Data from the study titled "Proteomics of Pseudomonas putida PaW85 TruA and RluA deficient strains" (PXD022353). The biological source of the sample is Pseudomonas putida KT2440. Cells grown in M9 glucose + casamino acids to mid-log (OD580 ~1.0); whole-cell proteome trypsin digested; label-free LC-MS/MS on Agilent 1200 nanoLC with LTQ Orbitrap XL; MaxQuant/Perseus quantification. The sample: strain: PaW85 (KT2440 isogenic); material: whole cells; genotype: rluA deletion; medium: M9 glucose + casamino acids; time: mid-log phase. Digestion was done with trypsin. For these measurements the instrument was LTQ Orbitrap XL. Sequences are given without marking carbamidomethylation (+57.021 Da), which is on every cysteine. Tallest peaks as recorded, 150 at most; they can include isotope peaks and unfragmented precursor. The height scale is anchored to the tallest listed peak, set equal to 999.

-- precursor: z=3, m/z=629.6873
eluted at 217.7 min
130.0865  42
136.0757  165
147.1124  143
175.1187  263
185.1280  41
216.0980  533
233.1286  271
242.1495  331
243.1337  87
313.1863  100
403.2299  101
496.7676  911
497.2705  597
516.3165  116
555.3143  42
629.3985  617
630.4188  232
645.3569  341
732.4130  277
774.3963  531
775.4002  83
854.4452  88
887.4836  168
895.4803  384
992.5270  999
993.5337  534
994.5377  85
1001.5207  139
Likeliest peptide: GALALELAGVPYEETLIK
How sure: strong
Next best: none in contention
Mods: none
Mass error: -0.0 ppm
Explained intensity: 58%
Backbone bonds with an ion: 7 of 17
Order not shown by the fragments: G1-L3, L5-E6, L7-V10, E13-I17
Fragment matches:
m/z 130.0865: y1-NH3
m/z 136.0757: imm(Y)
m/z 147.1124: y1
m/z 185.1280: int. AL
m/z 242.1495: b3
m/z 243.1337: int. LE
m/z 313.1863: b4
m/z 496.7676: y8^2
m/z 497.2705: y8^2 iso1
m/z 555.3143: b6
m/z 732.4130: y6
m/z 895.4803: y7
m/z 992.5270: y8
m/z 993.5337: y8 iso1
m/z 994.5377: y8 iso2